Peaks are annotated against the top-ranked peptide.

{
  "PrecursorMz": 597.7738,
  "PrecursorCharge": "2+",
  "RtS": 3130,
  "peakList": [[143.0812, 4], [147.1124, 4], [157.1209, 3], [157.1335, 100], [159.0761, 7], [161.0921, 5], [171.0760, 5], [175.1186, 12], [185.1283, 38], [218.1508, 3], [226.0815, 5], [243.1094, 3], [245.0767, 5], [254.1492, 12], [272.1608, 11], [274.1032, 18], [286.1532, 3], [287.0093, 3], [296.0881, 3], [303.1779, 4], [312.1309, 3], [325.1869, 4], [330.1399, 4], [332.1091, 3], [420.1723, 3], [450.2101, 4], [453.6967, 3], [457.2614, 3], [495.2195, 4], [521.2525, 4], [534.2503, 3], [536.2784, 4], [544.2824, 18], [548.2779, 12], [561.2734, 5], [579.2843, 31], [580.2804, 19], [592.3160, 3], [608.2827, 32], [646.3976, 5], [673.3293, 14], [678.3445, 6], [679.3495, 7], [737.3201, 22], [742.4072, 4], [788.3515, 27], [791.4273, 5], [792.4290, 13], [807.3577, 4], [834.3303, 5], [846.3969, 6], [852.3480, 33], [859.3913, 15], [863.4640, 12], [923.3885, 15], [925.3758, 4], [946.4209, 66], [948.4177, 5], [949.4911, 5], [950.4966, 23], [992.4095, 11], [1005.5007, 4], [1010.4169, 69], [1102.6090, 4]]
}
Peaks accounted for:
175.1186 y1+
303.1779 y2+
450.2101 y3+
521.2525 y4+
608.2827 y5+
737.3201 y6+
852.3480 y7+
923.3885 y8+
1010.4169 y9+
185.1283 b2+
272.1608 b3+
286.1532 y2-NH3+
544.2824 y5-CH4SO+
673.3293 y6-CH4SO+
788.3515 y7-CH4SO+
834.3303 y7-H2O+
859.3913 y8-CH4SO+
946.4209 y9-CH4SO+
992.4095 y9-H2O+
254.1492 b3-H2O+
325.1869 b4-H2O+
157.1335 a2+
159.0761 internal SA
245.0767 internal DE
274.1032 internal SAD
332.1091 internal DES
Peptide matches:
1. AISADESAM(ox)QR | 0.99
Molecular formula: C46H79N15O20S
Error: -1.3 ppm
Intensity explained: 70%
Cleavages seen: 9 of 10
Measured neutral mass: 1193.533 Da

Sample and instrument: Sample details: organism: Bdellovibrio bacteriovorus; material: cells; extract: whole cell extract; method: Q Exactive, HCD, 120 min gradient. The peptides come from proteins digested with trypsin. Fragmentation by HCD.